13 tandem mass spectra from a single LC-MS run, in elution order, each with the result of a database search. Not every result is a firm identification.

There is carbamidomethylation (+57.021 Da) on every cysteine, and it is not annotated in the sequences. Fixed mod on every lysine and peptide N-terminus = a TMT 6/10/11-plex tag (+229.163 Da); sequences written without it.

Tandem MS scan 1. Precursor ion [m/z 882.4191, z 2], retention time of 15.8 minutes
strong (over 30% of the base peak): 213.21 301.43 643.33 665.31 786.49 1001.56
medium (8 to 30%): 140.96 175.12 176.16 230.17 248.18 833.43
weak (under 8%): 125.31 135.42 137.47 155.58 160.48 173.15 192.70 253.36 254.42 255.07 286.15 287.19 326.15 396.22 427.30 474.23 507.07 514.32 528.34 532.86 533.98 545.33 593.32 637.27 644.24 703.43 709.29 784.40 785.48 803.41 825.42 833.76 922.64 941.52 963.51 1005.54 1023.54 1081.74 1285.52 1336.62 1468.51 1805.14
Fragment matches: none made
Peptide call: no peptide assigned

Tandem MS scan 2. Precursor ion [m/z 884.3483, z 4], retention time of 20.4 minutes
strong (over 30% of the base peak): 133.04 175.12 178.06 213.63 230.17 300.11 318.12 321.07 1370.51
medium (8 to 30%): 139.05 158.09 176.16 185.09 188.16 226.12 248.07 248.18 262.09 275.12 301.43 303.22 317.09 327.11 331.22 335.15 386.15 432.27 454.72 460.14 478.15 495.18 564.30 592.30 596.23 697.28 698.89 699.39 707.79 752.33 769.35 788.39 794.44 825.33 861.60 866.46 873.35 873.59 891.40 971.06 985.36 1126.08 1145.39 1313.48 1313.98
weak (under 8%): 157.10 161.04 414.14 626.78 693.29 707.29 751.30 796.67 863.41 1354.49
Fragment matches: none made
Peptide call: no confident match

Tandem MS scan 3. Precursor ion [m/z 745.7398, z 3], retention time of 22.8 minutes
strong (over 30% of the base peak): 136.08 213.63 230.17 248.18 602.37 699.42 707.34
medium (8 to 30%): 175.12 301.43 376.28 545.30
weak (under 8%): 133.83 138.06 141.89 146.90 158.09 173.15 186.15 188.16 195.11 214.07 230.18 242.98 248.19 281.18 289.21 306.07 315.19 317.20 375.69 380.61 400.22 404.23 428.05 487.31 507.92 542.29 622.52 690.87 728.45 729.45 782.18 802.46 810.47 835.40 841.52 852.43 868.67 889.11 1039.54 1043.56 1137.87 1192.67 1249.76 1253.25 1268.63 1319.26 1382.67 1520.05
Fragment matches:
ion	m/z
intact tag	230.17
a1	289.21
b1	317.20
y1	376.28
b2	404.23
y2-18	487.31
y3	602.37
y4	699.42
b5	707.34
b6	835.40
y7	1043.56
b7	1192.67
Peptide call: SSSTDQKESQPPEK, probability 95%
Chemical formula: C86[13C]12H162N21[15N]3O34
Calculated mass: 2234.1999 Da
Precursor error: -1.0 ppm
Bond coverage: 8 of 13
Source protein: Neurofilament heavy polypeptide (Nefh, P19246)

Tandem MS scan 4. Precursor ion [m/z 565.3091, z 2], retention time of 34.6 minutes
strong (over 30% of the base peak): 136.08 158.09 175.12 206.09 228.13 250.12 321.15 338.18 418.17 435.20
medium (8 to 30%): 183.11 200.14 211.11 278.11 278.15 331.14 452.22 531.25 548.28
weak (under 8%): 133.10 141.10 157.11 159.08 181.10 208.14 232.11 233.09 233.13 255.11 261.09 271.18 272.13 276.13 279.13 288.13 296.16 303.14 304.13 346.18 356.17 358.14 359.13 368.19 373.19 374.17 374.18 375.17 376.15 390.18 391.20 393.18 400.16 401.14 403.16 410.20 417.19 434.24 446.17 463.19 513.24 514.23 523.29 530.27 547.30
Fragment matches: none made
Peptide call: unidentified

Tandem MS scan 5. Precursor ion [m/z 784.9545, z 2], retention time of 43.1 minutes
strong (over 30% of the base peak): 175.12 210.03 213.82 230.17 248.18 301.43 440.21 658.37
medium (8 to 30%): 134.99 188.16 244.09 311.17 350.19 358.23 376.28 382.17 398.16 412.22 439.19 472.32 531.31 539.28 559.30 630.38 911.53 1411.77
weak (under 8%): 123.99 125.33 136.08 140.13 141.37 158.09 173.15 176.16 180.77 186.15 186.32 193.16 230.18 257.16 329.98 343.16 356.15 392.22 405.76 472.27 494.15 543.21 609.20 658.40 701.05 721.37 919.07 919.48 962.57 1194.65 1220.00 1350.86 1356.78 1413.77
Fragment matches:
ion	m/z
y1-17	158.09
y1	175.12
intact tag	230.17
y2-17	257.16
internal PVN	311.17
internal VNE	343.16
b1	358.23
internal PVNE	440.21
b2	472.27
y4	472.32
a3	531.31
internal PVNEV	539.28
b3	559.30
a4	630.38
b4	658.37
y8	911.53
y11-17	1194.65
Peptide call: QNSVPVNEVVVR, probability 80%

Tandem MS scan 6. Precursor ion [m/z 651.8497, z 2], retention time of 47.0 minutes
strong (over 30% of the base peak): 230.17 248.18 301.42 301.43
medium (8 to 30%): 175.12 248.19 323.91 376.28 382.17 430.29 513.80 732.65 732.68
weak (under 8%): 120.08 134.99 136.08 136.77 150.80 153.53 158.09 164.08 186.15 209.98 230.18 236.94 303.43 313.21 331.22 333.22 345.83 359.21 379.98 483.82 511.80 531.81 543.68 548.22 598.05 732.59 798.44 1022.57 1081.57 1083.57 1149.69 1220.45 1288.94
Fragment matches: none made
Peptide call: unidentified

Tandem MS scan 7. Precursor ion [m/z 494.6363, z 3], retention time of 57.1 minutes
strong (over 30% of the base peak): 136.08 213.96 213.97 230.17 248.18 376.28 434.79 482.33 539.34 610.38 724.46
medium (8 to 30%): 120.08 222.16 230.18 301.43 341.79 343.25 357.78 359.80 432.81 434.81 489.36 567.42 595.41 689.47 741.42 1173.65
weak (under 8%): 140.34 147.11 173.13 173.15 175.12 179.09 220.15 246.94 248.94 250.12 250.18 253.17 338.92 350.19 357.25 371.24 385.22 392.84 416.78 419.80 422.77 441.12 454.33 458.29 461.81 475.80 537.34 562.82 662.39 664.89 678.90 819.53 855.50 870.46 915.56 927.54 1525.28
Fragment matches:
ion	m/z
immonium Y	136.08
intact tag	230.17
b2(2+)	250.18
b1	343.25
b4(2+)	371.24
y1	376.28
b2-17	482.33
y2	539.34
b3-17	595.41
y3	610.38
b4-17	724.46
y4	741.42
b5-17	855.50
y5	870.46
Peptide call: LRIEMAYK, probability 99%
Chemical formula: C62[13C]8H118N14[15N]2O16S
Calculated mass: 1480.8842 Da
Precursor error: +2.0 ppm
Bond coverage: 7 of 7
Source protein: MAP7 domain-containing protein 2 (Map7d2, A2AG50)

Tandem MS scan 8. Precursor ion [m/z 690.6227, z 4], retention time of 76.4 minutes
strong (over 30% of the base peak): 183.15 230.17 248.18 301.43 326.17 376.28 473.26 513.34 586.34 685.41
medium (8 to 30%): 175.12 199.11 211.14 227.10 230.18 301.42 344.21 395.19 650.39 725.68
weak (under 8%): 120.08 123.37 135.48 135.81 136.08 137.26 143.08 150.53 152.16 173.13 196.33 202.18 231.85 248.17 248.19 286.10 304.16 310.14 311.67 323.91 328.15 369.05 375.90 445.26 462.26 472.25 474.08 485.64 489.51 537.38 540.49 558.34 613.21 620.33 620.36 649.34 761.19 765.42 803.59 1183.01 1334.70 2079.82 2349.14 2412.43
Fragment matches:
ion	m/z
internal PI-28	183.15
internal PE-28	199.11
internal PI	211.14
internal PE	227.10
intact tag	230.17
internal PET-18	310.14
internal PID	326.17
internal PET	328.15
b1	344.21
y1	376.28
a2	445.26
b2	473.26
y2	513.34
a3	558.34
b3	586.34
y3	650.39
b4	685.41
y4	765.42
Peptide call: NEIVPIDSTLDPETLQDHHK, probability 90%
Chemical formula: C115[13C]8H197N29[15N]2O40
Calculated mass: 2758.4543 Da
Precursor error: +2.7 ppm
Bond coverage: 8 of 19
Source protein: Nesprin-1 (Syne1, Q6ZWR6)

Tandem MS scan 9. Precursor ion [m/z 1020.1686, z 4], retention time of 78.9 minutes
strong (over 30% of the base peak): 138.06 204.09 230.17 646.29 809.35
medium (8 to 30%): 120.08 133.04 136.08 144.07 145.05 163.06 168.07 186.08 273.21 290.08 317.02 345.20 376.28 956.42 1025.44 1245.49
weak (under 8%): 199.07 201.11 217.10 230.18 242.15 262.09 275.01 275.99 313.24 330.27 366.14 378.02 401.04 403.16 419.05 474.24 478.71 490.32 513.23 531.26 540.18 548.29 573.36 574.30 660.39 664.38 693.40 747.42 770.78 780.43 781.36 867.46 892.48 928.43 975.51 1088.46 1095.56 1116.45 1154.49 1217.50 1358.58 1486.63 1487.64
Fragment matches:
ion	m/z
immonium F	120.08
immonium C(cam)	133.04
immonium Y	136.08
intact tag	230.17
b1	345.20
y9(2+)	646.29
a6	928.43
b6	956.42
a7	1088.46
b7	1116.45
Peptide call: DFEDYGCACRFEM[Oxidation]EGM[Oxidation]PVDESDICCFQHRR, probability 60%

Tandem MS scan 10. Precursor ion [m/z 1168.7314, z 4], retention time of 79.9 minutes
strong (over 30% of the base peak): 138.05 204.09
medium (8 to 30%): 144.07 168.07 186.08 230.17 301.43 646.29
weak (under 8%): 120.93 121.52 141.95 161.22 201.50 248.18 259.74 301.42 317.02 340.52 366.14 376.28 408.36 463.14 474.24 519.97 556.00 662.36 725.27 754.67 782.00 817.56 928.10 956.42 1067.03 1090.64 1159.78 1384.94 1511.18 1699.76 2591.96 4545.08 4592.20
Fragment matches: none made
Peptide call: unidentified

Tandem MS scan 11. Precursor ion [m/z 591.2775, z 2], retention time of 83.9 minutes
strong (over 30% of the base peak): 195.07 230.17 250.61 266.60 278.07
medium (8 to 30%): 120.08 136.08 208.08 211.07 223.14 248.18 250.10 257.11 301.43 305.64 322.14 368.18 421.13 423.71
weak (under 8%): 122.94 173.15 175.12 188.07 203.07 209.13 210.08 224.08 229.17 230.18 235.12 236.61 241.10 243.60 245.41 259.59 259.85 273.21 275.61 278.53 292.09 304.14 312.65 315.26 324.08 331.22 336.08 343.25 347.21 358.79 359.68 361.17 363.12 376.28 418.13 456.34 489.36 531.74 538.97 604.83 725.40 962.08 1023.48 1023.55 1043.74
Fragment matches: none made
Peptide call: no reliable match

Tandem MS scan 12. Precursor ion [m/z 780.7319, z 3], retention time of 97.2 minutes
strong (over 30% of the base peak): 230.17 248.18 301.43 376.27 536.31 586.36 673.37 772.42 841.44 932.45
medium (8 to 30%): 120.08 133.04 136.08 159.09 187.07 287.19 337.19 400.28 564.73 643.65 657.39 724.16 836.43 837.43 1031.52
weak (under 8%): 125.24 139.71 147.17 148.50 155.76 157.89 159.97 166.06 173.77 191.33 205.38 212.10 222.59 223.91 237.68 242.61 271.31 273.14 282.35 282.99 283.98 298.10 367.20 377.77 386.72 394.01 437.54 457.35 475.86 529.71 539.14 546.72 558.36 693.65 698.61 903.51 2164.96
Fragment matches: none made
Peptide call: unknown

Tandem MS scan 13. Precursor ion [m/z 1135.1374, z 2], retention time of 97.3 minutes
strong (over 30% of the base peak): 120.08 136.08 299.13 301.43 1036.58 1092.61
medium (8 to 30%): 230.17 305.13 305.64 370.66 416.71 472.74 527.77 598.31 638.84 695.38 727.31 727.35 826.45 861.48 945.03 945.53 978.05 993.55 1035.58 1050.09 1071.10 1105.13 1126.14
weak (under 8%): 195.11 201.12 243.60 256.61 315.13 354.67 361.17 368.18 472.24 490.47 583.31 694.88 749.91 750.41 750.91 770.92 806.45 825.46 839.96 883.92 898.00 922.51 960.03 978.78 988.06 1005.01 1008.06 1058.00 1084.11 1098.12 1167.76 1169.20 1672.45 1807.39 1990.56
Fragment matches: none made
Peptide call: unassigned

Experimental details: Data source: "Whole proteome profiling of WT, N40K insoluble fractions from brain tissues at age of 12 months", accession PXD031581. Material from Mus musculus was analysed. Hippocampus extracted with RIPA; insoluble pellet in 8 M urea/2% SDS, in-gel digestion, TMT labeling, basic pH RP-HPLC into 80 fractions, 2.5 h C18 nanoLC gradient, Q Exactive HF data-dependent MS/MS. Experimental condition: run type: fraction series; material: hippocampus; time: 12 months of age; extract: RIPA-insoluble fraction (8 M urea, 2% SDS); tmt mix: wild type and N40K transgenic; fraction: 30. The proteins underwent trypsin digestion. The spectra come from Q Exactive HF, and fragmentation was by HCD.